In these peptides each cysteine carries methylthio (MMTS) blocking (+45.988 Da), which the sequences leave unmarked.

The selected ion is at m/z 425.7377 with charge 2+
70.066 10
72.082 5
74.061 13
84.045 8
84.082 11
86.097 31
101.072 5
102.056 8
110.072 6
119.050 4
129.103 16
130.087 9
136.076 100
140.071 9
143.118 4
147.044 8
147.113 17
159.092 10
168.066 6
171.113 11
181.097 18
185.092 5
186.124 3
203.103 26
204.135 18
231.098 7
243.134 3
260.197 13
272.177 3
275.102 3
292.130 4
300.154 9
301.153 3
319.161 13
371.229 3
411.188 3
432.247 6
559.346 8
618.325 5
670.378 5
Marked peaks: 136.076 = immonium Y | 86.097 = immonium L/I | 147.113 = y1 | 129.103 = y1-H2O | 260.197 = y2 | 84.082 = immonium K-NH3 | 171.113 = internal GL | 130.087 = y1-NH3 | 300.154 = internal GLE | 559.346 = y5 | 102.056 = immonium E | 84.045 = immonium E-H2O | 101.072 = immonium Q | 670.378 = y6-NH3 | 143.118 = internal GL-CO | 292.130 = b2 | 243.134 = internal LE | 371.229 = y3-H2O | 275.102 = b2-NH3
ID: YQGLEIK (prob. 0.98)
Calculated mass: 849.4596 Da; Precursor error: +1.4 ppm; Bonds covered: 3 of 6; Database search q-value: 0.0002; Protein match: Targeting protein for Xklp2 (TPX2, Q9ULW0); Residues: 721-727; Species: Homo sapiens; Observed mass: 849.461 Da; Residues whose order the peaks leave open: Y1-Q2, G3-E5

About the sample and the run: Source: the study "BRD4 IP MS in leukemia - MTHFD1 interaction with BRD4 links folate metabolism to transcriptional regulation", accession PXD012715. The sample was obtained from Homo sapiens. Sample details: material: nuclear extract of leukemia cells; extract: BRD4 immunopurification, on-bead digest. The digesting enzyme was trypsin. Spectra were recorded on Q Exactive using HCD fragmentation.